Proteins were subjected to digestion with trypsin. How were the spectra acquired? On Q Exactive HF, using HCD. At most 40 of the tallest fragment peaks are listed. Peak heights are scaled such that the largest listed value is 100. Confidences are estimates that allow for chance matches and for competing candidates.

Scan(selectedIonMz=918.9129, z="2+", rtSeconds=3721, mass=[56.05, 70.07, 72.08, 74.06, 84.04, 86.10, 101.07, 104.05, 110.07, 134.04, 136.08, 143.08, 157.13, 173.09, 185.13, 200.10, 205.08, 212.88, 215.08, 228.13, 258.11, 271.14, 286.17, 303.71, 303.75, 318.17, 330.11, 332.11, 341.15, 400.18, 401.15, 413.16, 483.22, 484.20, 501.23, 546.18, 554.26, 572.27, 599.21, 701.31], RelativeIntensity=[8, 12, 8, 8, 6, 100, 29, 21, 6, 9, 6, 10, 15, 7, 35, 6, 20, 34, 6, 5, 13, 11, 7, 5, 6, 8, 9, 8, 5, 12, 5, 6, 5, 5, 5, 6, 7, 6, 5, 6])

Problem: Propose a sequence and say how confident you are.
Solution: AAQETAEALSEDMTALAD - almost certain

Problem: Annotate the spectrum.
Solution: 74.06 imm. T, 84.04 imm. E-H2O, 86.10 imm. L/I, 101.07 imm. Q, 104.05 imm. M, 134.04 y1+, 143.08 b2+, 157.13 internal-AL-CO, 173.09 internal-TA, 185.13 internal-AL, 200.10 internal-AQ, 205.08 y2+, 258.11 internal-QE, 271.14 b3+, 286.17 internal-TAL, 318.17 y3+, 332.11 internal-SED, 400.18 b4+, 483.22 b5-H2O+, 484.20 b5-NH3+, 501.23 b5+, 554.26 b6-H2O+, 572.27 b6+, 701.31 b7+

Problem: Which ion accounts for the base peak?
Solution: Ion imm. L/I is the peak at m/z 86.10: the immonium ion of leucine or isoleucine.